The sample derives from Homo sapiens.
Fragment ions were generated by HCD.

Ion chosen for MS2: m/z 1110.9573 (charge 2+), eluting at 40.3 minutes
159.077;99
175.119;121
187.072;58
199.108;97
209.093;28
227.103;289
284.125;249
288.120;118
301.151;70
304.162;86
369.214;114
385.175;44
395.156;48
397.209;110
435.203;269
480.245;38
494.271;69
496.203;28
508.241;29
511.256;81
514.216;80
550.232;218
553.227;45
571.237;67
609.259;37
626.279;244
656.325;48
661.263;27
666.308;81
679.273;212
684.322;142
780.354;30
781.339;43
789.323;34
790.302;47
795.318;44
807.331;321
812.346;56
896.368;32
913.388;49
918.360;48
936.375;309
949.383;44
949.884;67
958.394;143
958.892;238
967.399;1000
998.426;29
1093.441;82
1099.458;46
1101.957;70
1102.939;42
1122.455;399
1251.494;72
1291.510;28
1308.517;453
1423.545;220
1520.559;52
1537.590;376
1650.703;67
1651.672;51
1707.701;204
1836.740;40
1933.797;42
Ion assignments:
* 175.12 = y1
* 304.16 = y2
* 435.20 = y3
* 550.23 = y4
* 679.27 = y5
* 807.33 = y6
* 936.38 = y7
* 1122.46 = y8
* 1251.49 = y9
* 1308.52 = y10
* 1423.55 = y11
* 1537.59 = y12
* 1707.70 = y14
* 1836.74 = y15
* 1933.80 = y16
* 967.40 = y16(2+)
* 159.08 = b2
* 288.12 = b3
* 385.18 = b4
* 514.22 = b5
* 571.24 = b6
* 684.32 = b7
* 913.39 = b9
* 1099.46 = b11
* 661.26 = y5-H2O
* 789.32 = y6-H2O
* 790.30 = y6-NH3
* 918.36 = y7-H2O
* 1520.56 = y12-NH3
* 958.39 = y16-H2O(2+)
* 958.89 = y16-NH3(2+)
* 496.20 = b5-H2O
* 553.23 = b6-H2O
* 666.31 = b7-H2O
* 780.35 = b8-H2O
* 781.34 = b8-NH3
* 896.37 = b9-NH3
* 656.33 = a7
* 1101.96 = precursor-H2O(2+)
* 187.07 = int(GE)
* 199.11 = int(EP-CO)
* 209.09 = int(EP-H2O)
* 227.10 = int(EP)
* 284.13 = int(GEP)
* 397.21 = int(PEGL)
* 511.26 = int(PEGLN)
* 626.28 = int(PEGLND)
Top candidate: TGEPEGLNDGEWEQEDMER (confident, 99%)
PTMs: none | Calculated mass: 2219.8913 Da | Mass error: +3.9 ppm | Precursor neutral mass: 2219.900 Da | Order not shown by the fragments: T1-G2